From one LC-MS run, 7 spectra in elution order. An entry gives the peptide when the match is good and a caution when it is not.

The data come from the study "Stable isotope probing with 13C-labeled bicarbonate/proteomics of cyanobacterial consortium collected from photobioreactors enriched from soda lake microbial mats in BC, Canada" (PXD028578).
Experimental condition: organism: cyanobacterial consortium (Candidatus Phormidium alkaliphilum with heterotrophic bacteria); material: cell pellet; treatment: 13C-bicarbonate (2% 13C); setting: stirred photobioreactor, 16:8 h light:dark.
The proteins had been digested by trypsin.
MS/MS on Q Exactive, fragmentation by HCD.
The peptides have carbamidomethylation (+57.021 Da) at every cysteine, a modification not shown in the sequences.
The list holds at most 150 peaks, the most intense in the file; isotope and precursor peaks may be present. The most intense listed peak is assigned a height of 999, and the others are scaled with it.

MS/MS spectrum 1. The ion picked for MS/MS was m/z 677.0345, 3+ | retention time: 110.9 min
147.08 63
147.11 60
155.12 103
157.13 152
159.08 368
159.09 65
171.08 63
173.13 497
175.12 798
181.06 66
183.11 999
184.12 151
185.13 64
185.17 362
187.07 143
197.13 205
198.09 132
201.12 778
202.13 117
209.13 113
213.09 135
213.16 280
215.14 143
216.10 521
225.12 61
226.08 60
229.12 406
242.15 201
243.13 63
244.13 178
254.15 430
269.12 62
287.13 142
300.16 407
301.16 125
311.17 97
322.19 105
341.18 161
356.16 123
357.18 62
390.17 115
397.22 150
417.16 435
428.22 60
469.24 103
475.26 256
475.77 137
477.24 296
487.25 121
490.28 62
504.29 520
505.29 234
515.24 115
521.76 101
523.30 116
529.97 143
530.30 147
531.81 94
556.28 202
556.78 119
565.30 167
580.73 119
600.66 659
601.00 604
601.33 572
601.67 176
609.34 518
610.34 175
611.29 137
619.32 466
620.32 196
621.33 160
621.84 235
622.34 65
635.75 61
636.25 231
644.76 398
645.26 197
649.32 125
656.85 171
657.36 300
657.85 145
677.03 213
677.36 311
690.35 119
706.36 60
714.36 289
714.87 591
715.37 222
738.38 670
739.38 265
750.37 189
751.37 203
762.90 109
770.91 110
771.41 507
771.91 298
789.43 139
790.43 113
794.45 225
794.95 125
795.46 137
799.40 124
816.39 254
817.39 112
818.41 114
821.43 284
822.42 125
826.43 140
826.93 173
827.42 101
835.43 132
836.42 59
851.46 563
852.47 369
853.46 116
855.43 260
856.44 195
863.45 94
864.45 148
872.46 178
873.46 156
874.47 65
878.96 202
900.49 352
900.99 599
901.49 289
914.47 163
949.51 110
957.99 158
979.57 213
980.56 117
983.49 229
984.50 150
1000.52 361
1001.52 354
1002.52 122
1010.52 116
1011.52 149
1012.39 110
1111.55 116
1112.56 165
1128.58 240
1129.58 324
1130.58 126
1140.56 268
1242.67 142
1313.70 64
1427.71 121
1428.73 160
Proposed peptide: LDPDNRQPLKIEGYLTR as its M+1 isotope
Est. probability: 99%
Fragment matches:
* 175.12 = y1
* 609.34 = y5
* 738.38 = y6
* 851.46 = y7
* 979.57 = y8
* 490.28 = y8++
* 794.45 = y13++
* 900.49 = y15++
* 600.66 = y15+++
* 957.99 = y16++
* 229.12 = b2
* 949.51 = y16-NH3++
* 201.12 = a2
* 202.13 = a2 M+1
* 601.00 = y15+++ M+1
* 601.33 = y15+++ M+2
* 601.67 = y15+++ M+3
* 610.34 = y5 M+1
* 739.38 = y6 M+1
* 794.95 = y13++ M+1
* 795.46 = y13++ M+2
* 852.47 = y7 M+1
* 853.46 = y7 M+2
* 900.99 = y15++ M+1
* 901.49 = y15++ M+2
* 980.56 = y8 M+1

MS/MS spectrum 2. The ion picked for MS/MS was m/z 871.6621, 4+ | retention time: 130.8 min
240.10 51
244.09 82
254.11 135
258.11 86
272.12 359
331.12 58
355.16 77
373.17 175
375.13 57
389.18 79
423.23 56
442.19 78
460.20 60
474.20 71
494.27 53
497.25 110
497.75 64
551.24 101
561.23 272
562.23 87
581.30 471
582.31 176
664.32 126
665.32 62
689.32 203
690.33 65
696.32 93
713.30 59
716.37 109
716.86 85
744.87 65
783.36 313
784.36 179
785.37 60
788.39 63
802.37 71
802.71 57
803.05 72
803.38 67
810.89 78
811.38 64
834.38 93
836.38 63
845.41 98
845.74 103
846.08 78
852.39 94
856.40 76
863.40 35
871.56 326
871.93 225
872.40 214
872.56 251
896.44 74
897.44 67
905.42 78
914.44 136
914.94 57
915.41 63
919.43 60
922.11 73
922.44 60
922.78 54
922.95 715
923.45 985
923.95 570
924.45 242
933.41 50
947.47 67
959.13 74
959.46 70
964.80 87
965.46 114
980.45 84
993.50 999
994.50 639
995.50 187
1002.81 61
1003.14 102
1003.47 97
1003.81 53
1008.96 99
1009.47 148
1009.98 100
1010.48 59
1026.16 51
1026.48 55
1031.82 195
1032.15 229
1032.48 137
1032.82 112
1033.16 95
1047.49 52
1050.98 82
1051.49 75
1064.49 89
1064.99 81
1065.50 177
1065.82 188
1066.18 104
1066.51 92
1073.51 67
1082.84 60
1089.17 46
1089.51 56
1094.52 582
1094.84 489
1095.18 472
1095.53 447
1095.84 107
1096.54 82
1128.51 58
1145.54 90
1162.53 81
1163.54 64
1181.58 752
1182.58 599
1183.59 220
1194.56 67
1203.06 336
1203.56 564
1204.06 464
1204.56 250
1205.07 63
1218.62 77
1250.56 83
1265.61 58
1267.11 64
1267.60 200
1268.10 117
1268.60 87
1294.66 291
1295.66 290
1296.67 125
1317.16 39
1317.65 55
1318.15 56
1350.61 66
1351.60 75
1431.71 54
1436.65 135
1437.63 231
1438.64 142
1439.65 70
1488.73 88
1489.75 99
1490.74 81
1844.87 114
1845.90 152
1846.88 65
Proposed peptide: TTSTSNQMVKPYQGDPQMGHLSTPISDSAFTR as its M+1 isotope
Est. probability: 40%
Also possible: TTSTSNQMVKPYQGDPQ(deam)MGHLSTPISDSAFTR (confidence 15%); TTSTSNQMVKPYQ(deam)GDPQMGHLSTPISDSAFTR (confidence 10%); TTSTSN(deam)QMVKPYQGDPQMGHLSTPISDSAFTR (confidence 10%)
Fragment matches, assuming the first:
* 423.23 = y3
* 494.27 = y4
* 581.30 = y5
* 696.32 = y6
* 783.36 = y7
* 896.44 = y8
* 993.50 = y9
* 497.25 = y9++
* 1181.58 = y11
* 1294.66 = y12
* 1431.71 = y13
* 716.37 = y13++
* 1488.73 = y14
* 744.87 = y14++
* 1844.87 = y17
* 922.95 = y17++
* 980.45 = y18++
* 1008.96 = y19++
* 1203.06 = y22++
* 802.37 = y22+++
* 1267.11 = y23++
* 914.44 = y17-NH3++
* 1064.49 = y20-NH3++
* 1145.54 = y21-H2O++
* 1194.56 = y22-NH3++
* 272.12 = b3-H2O
* 373.17 = b4-H2O
* 460.20 = b5-H2O
* 933.41 = b9-NH3
* 389.18 = int(PYQ)
* 551.24 = int(PQMGH)
* 561.23 = int(PYQGD)
* 664.32 = int(PQMGHL)
* 497.75 = y9++ M+1
* 562.23 = int(PYQGD) M+1
* 582.31 = y5 M+1
* 665.32 = int(PQMGHL) M+1
* 784.36 = y7 M+1
* 785.37 = y7 M+2
* 802.71 = y22+++ M+1
* 803.05 = y22+++ M+2
* 803.38 = y22+++ M+3
* 897.44 = y8 M+1
* 914.94 = y17-NH3++ M+1
* 923.45 = y17++ M+1
* 923.95 = y17++ M+2
* 924.45 = y17++ M+3
* 994.50 = y9 M+1
* 995.50 = y9 M+2
* 1009.47 = y19++ M+1
* 1009.98 = y19++ M+2
* 1010.48 = y19++ M+3
* 1064.99 = y20-NH3++ M+1
* 1065.50 = y20-NH3++ M+2
* 1182.58 = y11 M+1
* 1183.59 = y11 M+2
* 1203.56 = y22++ M+1
* 1204.06 = y22++ M+2
* 1204.56 = y22++ M+3
* 1295.66 = y12 M+1
* 1296.67 = y12 M+2
* 1489.75 = y14 M+1
* 1490.74 = y14 M+2

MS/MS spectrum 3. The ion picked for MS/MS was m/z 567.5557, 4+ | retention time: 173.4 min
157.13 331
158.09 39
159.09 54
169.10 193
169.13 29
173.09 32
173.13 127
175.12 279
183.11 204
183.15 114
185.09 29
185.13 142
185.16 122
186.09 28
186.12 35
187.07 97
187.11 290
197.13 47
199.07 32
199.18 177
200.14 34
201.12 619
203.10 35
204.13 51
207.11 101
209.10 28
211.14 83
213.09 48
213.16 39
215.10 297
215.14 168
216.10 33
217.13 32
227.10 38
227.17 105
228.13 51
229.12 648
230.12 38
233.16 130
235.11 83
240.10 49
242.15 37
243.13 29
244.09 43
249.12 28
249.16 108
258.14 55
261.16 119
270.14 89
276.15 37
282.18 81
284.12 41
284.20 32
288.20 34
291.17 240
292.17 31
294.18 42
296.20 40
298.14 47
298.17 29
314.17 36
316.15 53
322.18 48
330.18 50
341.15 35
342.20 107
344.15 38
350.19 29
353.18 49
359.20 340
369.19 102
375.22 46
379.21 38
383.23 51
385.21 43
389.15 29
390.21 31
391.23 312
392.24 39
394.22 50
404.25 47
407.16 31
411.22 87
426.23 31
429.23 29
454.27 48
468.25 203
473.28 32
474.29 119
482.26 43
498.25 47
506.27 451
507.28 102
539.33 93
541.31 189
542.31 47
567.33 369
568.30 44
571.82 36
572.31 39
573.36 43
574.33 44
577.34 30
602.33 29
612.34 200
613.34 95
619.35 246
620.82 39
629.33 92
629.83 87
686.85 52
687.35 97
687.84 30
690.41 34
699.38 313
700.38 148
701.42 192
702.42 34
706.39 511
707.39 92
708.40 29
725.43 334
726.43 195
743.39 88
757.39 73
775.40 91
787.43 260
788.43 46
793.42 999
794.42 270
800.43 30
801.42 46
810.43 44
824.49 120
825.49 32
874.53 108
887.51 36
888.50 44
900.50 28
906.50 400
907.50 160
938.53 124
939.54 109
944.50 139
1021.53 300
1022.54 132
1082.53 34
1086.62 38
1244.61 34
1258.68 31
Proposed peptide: ALEAPLSQIVDNAGGEGAVVVEK as its M+1 isotope
Est. probability: 98%
Fragment matches:
* 276.15 = y2
* 375.22 = y3
* 474.29 = y4
* 573.36 = y5
* 701.42 = y7
* 944.50 = y10
* 1244.61 = y13
* 185.13 = b2
* 314.17 = b3
* 385.21 = b4
* 482.26 = b5
* 810.43 = b8
* 258.14 = y2-H2O
* 577.34 = b6-H2O
* 157.13 = a2
* 186.09 = int(AGG)
* 228.13 = int(GAV)
* 244.09 = int(GGE)
* 282.18 = int(APL)
* 298.14 = int(EAP)
* 298.17 = int(PLS)
* 411.22 = int(LEAP)
* 702.42 = y7 M+1

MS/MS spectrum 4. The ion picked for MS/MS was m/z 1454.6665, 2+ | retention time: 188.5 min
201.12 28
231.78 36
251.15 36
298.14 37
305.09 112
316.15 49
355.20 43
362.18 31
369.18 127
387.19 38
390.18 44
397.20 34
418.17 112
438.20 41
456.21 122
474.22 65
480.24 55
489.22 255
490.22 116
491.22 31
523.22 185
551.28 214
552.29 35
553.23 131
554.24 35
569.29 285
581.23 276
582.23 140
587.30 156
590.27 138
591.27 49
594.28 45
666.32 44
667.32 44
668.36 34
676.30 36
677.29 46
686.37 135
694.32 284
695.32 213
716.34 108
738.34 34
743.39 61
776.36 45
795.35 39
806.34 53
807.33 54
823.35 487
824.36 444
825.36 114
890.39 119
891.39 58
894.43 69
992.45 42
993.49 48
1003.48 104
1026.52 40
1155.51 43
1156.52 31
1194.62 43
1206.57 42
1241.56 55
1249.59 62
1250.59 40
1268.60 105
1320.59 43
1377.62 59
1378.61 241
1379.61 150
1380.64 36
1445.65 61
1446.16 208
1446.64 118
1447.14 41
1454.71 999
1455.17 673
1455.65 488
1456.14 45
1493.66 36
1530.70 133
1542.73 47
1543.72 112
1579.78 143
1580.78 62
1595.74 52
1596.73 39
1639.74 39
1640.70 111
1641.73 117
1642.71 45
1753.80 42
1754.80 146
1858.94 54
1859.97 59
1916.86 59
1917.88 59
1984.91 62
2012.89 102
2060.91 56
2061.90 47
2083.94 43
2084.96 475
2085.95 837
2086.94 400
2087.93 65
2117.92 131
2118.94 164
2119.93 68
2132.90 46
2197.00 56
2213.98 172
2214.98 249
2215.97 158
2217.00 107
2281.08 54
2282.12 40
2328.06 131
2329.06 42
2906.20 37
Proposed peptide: NDVDHLEPAYLFDEGSTIN(deam)WTPCGR as its M+1 isotope
Est. probability: 60%
Also possible: NDVDHLEPAYLFDEGSTINWTPCGR as its M+2 isotope (confidence 30%)
Deamidation and a 13C precursor both add about 1 Da.
Fragment matches, assuming the first:
* 489.22 = y4
* 590.27 = y5
* 776.36 = y6
* 1249.59 = y11
* 1378.61 = y12
* 1493.66 = y13
* 1640.70 = y14
* 1753.80 = y15
* 1916.86 = y16
* 2084.96 = y18
* 2213.98 = y19
* 581.23 = b5
* 694.32 = b6
* 823.35 = b7
* 2197.00 = y19-NH3
* 1155.51 = y20-NH3++
* 676.30 = b6-H2O
* 677.29 = b6-NH3
* 806.34 = b7-NH3
* 666.32 = a6
* 1445.65 = p-NH3++
* 298.14 = int(EPA)
* 490.22 = y4 M+1
* 582.23 = b5 M+1
* 591.27 = y5 M+1
* 667.32 = a6 M+1
* 695.32 = b6 M+1
* 824.36 = b7 M+1
* 825.36 = b7 M+2
* 1250.59 = y11 M+1
* 1379.61 = y12 M+1
* 1446.16 = p-NH3++ M+1
* 1754.80 = y15 M+1
* 1917.88 = y16 M+1
* 2085.95 = y18 M+1
* 2086.94 = y18 M+2
* 2214.98 = y19 M+1
* 2215.97 = y19 M+2

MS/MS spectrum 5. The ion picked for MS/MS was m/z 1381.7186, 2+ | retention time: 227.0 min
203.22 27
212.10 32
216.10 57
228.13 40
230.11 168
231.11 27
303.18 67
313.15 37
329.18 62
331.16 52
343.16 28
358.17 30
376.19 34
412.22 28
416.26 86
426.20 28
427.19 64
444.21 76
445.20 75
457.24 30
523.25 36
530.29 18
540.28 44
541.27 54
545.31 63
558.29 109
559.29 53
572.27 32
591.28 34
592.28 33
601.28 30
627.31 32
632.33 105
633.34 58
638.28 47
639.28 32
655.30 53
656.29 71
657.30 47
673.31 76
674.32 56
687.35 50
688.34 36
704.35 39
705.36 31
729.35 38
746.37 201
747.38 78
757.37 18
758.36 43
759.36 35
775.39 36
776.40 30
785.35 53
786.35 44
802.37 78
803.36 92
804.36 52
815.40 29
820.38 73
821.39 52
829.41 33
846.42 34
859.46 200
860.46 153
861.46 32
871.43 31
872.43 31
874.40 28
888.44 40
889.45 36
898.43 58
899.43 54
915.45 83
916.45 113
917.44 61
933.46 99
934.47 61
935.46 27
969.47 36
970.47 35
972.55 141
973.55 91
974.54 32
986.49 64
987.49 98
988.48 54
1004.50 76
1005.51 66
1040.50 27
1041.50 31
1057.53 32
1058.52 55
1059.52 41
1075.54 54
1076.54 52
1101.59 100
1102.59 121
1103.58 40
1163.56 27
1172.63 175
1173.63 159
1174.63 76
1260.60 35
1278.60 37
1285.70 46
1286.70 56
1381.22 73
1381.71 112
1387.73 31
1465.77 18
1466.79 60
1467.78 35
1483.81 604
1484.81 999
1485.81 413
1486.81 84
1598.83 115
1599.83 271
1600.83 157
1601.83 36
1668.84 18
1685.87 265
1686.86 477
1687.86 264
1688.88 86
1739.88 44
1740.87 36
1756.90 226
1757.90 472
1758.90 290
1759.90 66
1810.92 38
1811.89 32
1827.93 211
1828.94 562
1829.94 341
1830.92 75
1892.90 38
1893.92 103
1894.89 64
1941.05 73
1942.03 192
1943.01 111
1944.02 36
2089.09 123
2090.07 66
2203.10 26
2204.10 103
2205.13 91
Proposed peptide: TQTNLDFLAASDPTLAEILNSELQR as its M+2 isotope
Est. probability: 99%
Fragment matches:
* 303.18 = y2
* 416.26 = y3
* 545.31 = y4
* 632.33 = y5
* 746.37 = y6
* 859.46 = y7
* 972.55 = y8
* 1101.59 = y9
* 1172.63 = y10
* 1285.70 = y11
* 1483.81 = y13
* 1598.83 = y14
* 1685.87 = y15
* 1756.90 = y16
* 1827.93 = y17
* 2203.10 = y20
* 230.11 = b2
* 331.16 = b3
* 445.20 = b4
* 558.29 = b5
* 673.31 = b6
* 820.38 = b7
* 933.46 = b8
* 1004.50 = b9
* 1075.54 = b10
* 729.35 = y6-NH3
* 1466.79 = y13-NH3
* 1668.84 = y15-NH3
* 1739.88 = y16-NH3
* 1810.92 = y17-NH3
* 212.10 = b2-H2O
* 313.15 = b3-H2O
* 427.19 = b4-H2O
* 540.28 = b5-H2O
* 655.30 = b6-H2O
* 656.29 = b6-NH3
* 802.37 = b7-H2O
* 803.36 = b7-NH3
* 915.45 = b8-H2O
* 986.49 = b9-H2O
* 1057.53 = b10-H2O
* 1058.52 = b10-NH3
* 530.29 = a5
* 216.10 = int(TN)
* 228.13 = int(NL)
* 329.18 = int(TNL)
* 343.16 = int(NLD)
* 376.19 = int(LDF)
* 444.21 = int(TNLD)
* 457.24 = int(QTNL)
* 231.11 = b2 M+1
* 541.27 = b5-H2O M+1
* 559.29 = b5 M+1
* 633.34 = y5 M+1
* 657.30 = b6-NH3 M+1
* 674.32 = b6 M+1
* 747.38 = y6 M+1
* 804.36 = b7-NH3 M+1
* 821.39 = b7 M+1
* 860.46 = y7 M+1
* 916.45 = b8-H2O M+1
* 934.47 = b8 M+1
* 973.55 = y8 M+1
* 974.54 = y8 M+2
* 987.49 = b9-H2O M+1
* 1059.52 = b10-NH3 M+1
* 1076.54 = b10 M+1
* 1102.59 = y9 M+1
* 1103.58 = y9 M+2
* 1173.63 = y10 M+1
* 1174.63 = y10 M+2
* 1286.70 = y11 M+1
* 1467.78 = y13-NH3 M+1
* 1484.81 = y13 M+1
* 1485.81 = y13 M+2
* 1486.81 = y13 M+3
* 1599.83 = y14 M+1
* 1600.83 = y14 M+2
* 1601.83 = y14 M+3
* 1686.86 = y15 M+1
* 1687.86 = y15 M+2
* 1688.88 = y15 M+3
* 1740.87 = y16-NH3 M+1
* 1757.90 = y16 M+1
* 1758.90 = y16 M+2
* 1759.90 = y16 M+3
* 1828.94 = y17 M+1
* 1829.94 = y17 M+2
* 2204.10 = y20 M+1

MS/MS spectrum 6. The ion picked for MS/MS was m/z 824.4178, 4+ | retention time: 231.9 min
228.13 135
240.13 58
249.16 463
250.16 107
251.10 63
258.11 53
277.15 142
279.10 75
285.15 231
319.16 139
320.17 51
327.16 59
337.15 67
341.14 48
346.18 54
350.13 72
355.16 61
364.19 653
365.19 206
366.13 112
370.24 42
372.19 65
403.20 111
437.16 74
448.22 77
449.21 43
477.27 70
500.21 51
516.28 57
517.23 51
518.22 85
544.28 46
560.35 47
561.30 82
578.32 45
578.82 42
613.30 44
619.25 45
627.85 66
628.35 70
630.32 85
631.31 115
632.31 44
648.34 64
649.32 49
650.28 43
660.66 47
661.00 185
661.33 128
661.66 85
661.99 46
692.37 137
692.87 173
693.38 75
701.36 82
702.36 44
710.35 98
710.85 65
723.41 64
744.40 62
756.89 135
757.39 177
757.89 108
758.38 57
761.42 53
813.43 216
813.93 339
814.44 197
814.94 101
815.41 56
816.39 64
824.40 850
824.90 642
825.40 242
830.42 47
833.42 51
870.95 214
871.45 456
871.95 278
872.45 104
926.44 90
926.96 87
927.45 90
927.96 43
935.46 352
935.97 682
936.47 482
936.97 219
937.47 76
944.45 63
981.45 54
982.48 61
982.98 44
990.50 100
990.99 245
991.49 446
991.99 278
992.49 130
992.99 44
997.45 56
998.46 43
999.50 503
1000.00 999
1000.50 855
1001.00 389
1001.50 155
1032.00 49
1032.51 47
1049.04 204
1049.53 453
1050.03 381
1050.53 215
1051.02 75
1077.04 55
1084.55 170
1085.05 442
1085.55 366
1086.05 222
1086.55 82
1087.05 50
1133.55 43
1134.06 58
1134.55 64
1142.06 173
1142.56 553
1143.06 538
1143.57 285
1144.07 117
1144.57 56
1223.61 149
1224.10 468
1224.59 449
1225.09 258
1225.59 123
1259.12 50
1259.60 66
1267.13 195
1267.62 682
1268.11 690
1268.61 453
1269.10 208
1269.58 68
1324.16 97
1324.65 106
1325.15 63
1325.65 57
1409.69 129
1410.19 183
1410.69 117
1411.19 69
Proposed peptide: SIYIGNLSYDAVQEDLEEVFREYGTVKR as its M+1 isotope
Est. probability: 98%
Fragment matches:
* 560.35 = y5
* 723.41 = y6
* 578.32 = y9++
* 627.85 = y10++
* 692.37 = y11++
* 756.89 = y12++
* 813.43 = y13++
* 870.95 = y14++
* 935.46 = y15++
* 999.50 = y16++
* 1049.04 = y17++
* 1084.55 = y18++
* 1142.06 = y19++
* 364.19 = b3
* 477.27 = b4
* 648.34 = b6
* 761.42 = b7
* 926.96 = y15-NH3++
* 990.50 = y16-H2O++
* 990.99 = y16-NH3++
* 1133.55 = y19-NH3++
* 346.18 = b3-H2O
* 516.28 = b5-H2O
* 630.32 = b6-H2O
* 631.31 = b6-NH3
* 744.40 = b7-NH3
* 285.15 = int(IGN)
* 350.13 = int(YDA)
* 366.13 = int(SYD)
* 372.19 = int(GNLS)
* 437.16 = int(SYDA)
* 448.22 = int(YIGN)
* 449.21 = int(REY)
* 365.19 = b3 M+1
* 578.82 = y9++ M+1
* 628.35 = y10++ M+1
* 692.87 = y11++ M+1
* 693.38 = y11++ M+2
* 757.39 = y12++ M+1
* 757.89 = y12++ M+2
* 813.93 = y13++ M+1
* 814.44 = y13++ M+2
* 814.94 = y13++ M+3
* 871.45 = y14++ M+1
* 871.95 = y14++ M+2
* 872.45 = y14++ M+3
* 935.97 = y15++ M+1
* 936.47 = y15++ M+2
* 936.97 = y15++ M+3
* 991.49 = y16-NH3++ M+1
* 991.99 = y16-NH3++ M+2
* 992.49 = y16-NH3++ M+3
* 1000.00 = y16++ M+1
* 1000.50 = y16++ M+2
* 1001.00 = y16++ M+3
* 1049.53 = y17++ M+1
* 1050.03 = y17++ M+2
* 1050.53 = y17++ M+3
* 1085.05 = y18++ M+1
* 1085.55 = y18++ M+2
* 1086.05 = y18++ M+3
* 1134.06 = y19-NH3++ M+1
* 1134.55 = y19-NH3++ M+2
* 1142.56 = y19++ M+1
* 1143.06 = y19++ M+2
* 1143.57 = y19++ M+3

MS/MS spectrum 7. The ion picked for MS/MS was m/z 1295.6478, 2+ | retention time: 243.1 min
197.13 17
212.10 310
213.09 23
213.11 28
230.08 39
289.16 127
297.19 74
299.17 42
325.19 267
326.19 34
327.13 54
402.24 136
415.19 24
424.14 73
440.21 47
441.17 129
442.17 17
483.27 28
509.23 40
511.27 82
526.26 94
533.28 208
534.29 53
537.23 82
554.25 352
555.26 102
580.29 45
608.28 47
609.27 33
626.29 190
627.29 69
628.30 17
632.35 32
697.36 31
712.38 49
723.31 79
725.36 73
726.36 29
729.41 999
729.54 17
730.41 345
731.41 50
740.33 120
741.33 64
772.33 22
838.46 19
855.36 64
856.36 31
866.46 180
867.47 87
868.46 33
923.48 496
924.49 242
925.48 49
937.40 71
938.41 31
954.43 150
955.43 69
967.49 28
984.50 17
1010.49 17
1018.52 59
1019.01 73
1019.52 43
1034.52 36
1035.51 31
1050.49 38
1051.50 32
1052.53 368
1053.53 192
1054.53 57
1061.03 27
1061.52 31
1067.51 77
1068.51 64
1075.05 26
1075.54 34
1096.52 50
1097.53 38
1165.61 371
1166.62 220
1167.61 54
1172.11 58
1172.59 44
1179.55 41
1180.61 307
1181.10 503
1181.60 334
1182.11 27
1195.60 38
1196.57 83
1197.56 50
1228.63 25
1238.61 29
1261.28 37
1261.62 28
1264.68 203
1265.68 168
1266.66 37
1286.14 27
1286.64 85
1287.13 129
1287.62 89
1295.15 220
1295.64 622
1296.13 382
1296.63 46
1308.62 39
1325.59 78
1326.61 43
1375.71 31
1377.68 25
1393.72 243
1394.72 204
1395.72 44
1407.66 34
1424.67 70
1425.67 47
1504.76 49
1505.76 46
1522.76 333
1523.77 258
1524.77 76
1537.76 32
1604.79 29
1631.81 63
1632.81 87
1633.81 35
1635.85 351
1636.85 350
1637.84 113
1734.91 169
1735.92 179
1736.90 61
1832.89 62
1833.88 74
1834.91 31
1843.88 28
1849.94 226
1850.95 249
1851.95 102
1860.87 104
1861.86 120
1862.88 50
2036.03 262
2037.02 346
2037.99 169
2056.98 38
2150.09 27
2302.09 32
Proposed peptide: NDPNIWDVLEEVIEGHPVMLNR as its M+1 isotope
Est. probability: 99%
Fragment matches:
* 289.16 = y2
* 402.24 = y3
* 533.28 = y4
* 632.35 = y5
* 729.41 = y6
* 866.46 = y7
* 923.48 = y8
* 1052.53 = y9
* 1165.61 = y10
* 1264.68 = y11
* 1393.72 = y12
* 697.36 = y12++
* 1522.76 = y13
* 1635.85 = y14
* 1734.91 = y15
* 1849.94 = y16
* 925.48 = y16++
* 2036.03 = y17
* 1018.52 = y17++
* 1075.05 = y18++
* 1180.61 = y20++
* 230.08 = b2
* 327.13 = b3
* 441.17 = b4
* 554.25 = b5
* 740.33 = b6
* 855.36 = b7
* 954.43 = b8
* 1067.51 = b9
* 1325.59 = b11
* 1424.67 = b12
* 1537.76 = b13
* 1860.87 = b16
* 2056.98 = b18
* 712.38 = y6-NH3
* 1034.52 = y9-H2O
* 1035.51 = y9-NH3
* 1375.71 = y12-H2O
* 1504.76 = y13-H2O
* 424.14 = b4-NH3
* 537.23 = b5-NH3
* 723.31 = b6-NH3
* 937.40 = b8-NH3
* 1050.49 = b9-NH3
* 526.26 = a5
* 1286.14 = p-H2O++
* 197.13 = int(PV)
* 212.10 = int(PN)
* 213.09 = int(DP)
* 325.19 = int(PNI)
* 440.21 = int(DPNI)
* 511.27 = int(PNIW)
* 626.29 = int(PNIWD)
* 725.36 = int(PNIWDV)
* 213.11 = int(PN) M+1
* 326.19 = int(PNI) M+1
* 442.17 = b4 M+1
* 534.29 = y4 M+1
* 555.26 = b5 M+1
* 627.29 = int(PNIWD) M+1
* 628.30 = int(PNIWD) M+2
* 726.36 = int(PNIWDV) M+1
* 730.41 = y6 M+1
* 731.41 = y6 M+2
* 741.33 = b6 M+1
* 856.36 = b7 M+1
* 867.47 = y7 M+1
* 924.49 = y8 M+1
* 938.41 = b8-NH3 M+1
* 955.43 = b8 M+1
* 1019.01 = y17++ M+1
* 1019.52 = y17++ M+2
* 1051.50 = b9-NH3 M+1
* 1053.53 = y9 M+1
* 1054.53 = y9 M+2
* 1068.51 = b9 M+1
* 1075.54 = y18++ M+1
* 1166.62 = y10 M+1
* 1167.61 = y10 M+2
* 1181.10 = y20++ M+1
* 1181.60 = y20++ M+2
* 1182.11 = y20++ M+3
* 1265.68 = y11 M+1
* 1286.64 = p-H2O++ M+1
* 1287.13 = p-H2O++ M+2
* 1326.61 = b11 M+1
* 1394.72 = y12 M+1
* 1395.72 = y12 M+2
* 1425.67 = b12 M+1
* 1505.76 = y13-H2O M+1
* 1523.77 = y13 M+1
* 1524.77 = y13 M+2
* 1636.85 = y14 M+1
* 1735.92 = y15 M+1
* 1850.95 = y16 M+1
* 1851.95 = y16 M+2
* 1861.86 = b16 M+1
* 2037.02 = y17 M+1